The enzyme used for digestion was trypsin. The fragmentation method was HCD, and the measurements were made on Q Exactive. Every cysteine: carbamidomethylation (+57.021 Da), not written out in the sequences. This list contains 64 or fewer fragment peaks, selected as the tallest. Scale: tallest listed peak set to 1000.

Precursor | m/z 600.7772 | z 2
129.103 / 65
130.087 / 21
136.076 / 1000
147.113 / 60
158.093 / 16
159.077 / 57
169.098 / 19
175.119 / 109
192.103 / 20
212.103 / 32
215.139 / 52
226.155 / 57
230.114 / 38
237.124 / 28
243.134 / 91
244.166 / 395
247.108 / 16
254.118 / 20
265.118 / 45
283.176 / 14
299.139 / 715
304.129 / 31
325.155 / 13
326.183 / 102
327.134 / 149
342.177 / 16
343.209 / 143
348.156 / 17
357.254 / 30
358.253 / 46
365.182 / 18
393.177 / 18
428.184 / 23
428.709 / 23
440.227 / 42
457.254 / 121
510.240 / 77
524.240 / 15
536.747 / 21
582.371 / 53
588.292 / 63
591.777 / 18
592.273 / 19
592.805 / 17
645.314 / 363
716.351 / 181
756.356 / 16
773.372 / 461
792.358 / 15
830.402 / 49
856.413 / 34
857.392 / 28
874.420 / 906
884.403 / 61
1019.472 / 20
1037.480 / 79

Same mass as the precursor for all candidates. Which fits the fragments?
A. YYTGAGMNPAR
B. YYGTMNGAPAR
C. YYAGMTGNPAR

Select A (YYTGAGMNPAR). Matched fragment ions of the b and y series: 11 for A, 6 for B and 6 for C.

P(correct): 99%
Assigned peaks: 136.076 is Y immonium | 158.093 is y1-NH3 | 159.077 is internal TG | 169.098 is internal PA | 175.119 is y1 | 212.103 is internal NP | 230.114 is internal TGA | 237.124 is internal YT-CO | 247.108 is internal YT-H2O | 265.118 is internal YT | 299.139 is a2 | 326.183 is y3-NH3 | 327.134 is b2 | 343.209 is y3 | 393.177 is internal YTGA | 428.184 is b3 | 428.709 is y9-H2O++ | 440.227 is y4-NH3 | 457.254 is y4 | 510.240 is y10-H2O++ | 588.292 is y5 | 591.777 is precursor-H2O++ | 645.314 is y6 | 716.351 is y7 | 773.372 is y8 | 856.413 is y9-H2O | 857.392 is y9-NH3 | 874.420 is y9 | 1019.472 is y10-H2O | 1037.480 is y10